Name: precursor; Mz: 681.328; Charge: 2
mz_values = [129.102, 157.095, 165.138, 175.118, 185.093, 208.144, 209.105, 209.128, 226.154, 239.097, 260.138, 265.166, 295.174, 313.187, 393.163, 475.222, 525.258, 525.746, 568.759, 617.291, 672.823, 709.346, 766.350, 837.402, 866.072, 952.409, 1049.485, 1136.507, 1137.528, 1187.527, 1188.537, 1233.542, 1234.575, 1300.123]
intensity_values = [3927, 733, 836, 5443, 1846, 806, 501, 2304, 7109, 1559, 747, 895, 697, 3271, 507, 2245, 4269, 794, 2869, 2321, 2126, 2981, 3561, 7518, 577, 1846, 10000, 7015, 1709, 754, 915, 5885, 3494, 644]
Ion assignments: 1049.485 is y10; 837.402 is y8; 226.154 is b2; 1136.507 is y11; 1233.542 is y12; 175.118 is y1; 525.258 is b5; 766.350 is y7; 313.187 is b3; 709.346 is y6; 568.759 is y11^2+; 617.291 is y12^2+; 209.128 is b2-NH3; 475.222 is y4; 672.823 is parent-NH3^2+; 185.093 is internal PS; 952.409 is y9; 1188.537 is b12 iso1; 208.144 is b2-H2O; 1187.527 is b12; 157.095 is internal PS-CO; 295.174 is b3-H2O
Peptide: KPSPDAGPHGQDR (confidence 99%)
Formula: C56H88N20O20
Bonds covered: 9 of 12
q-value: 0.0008
Observed mass: 1360.641 Da
Termini: one end was not made by the enzyme

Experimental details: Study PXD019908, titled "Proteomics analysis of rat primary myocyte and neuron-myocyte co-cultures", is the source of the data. Sample organism: Rattus norvegicus. The protease used was trypsin. Source instrument: Q Exactive.